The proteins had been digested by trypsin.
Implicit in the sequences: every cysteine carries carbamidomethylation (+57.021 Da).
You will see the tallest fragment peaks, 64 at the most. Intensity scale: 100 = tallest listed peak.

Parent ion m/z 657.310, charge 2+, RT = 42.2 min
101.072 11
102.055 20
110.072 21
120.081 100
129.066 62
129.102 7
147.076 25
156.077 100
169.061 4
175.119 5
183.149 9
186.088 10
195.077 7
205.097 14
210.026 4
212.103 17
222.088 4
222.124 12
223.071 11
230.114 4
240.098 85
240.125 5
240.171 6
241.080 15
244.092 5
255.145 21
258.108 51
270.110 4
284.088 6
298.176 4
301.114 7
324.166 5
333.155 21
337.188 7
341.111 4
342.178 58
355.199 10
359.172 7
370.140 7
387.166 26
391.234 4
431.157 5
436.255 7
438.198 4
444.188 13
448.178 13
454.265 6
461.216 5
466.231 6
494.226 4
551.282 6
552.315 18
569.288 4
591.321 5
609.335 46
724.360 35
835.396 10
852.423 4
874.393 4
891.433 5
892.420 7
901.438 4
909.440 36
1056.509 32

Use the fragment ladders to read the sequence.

Neutral mass 1312.605 Da (precursor m/z 657.310, 2+).

The y-ion series, read from the C-terminus, with a start of 19.018 (water plus a proton):
y1 156.077: +137.059 = H
y2 255.145: +99.068 = V
y3 342.178: +87.033 = S
y5 552.315: +210.137 = maybe L/I + P; order not shown
y6 609.335: +57.020 = G
y7 724.360: +115.025 = D
y8 852.423: +128.063 = Q
y9 909.440: +57.017 = G
y10 1056.509: +147.069 = F
End of the y ladder to MH+: 257.10 = maybe A + W, or E + Q; order not shown

Putting the steps together: [257.10 Da]FGQDG[210.137 Da]SVH. This is not a full sequence.

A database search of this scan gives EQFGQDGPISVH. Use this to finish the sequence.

EQ weighs 257.101, for the gap of 257.10.
PI weighs 210.137, for the gap of 210.137.
Peptide mass: 1312.605 Da (calculated).

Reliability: very strong, 99%
Assigned peaks: 101.072 is imm. Q | 102.055 is a1 | 110.072 is imm. H | 120.081 is imm. F | 156.077 is y1 | 186.088 is int. GQ | 205.097 is int. FG | 230.114 is a2 | 240.098 is b2-H2O | 241.080 is b2-NH3 | 244.092 is int. QD | 255.145 is y2 | 258.108 is b2 | 270.110 is int. DGP | 298.176 is int. PIS | 301.114 is int. GQD | 324.166 is y3-H2O | 333.155 is int. QFG | 342.178 is y3 | 355.199 is int. GPIS | 387.166 is b3-H2O | 444.188 is b4-H2O | 461.216 is int. QFGQ | 552.315 is y5 | 591.321 is y6-H2O | 609.335 is y6 | 724.360 is y7 | 835.396 is y8-NH3 | 852.423 is y8 | 891.433 is y9-H2O | 892.420 is y9-NH3 | 909.440 is y9 | 1056.509 is y10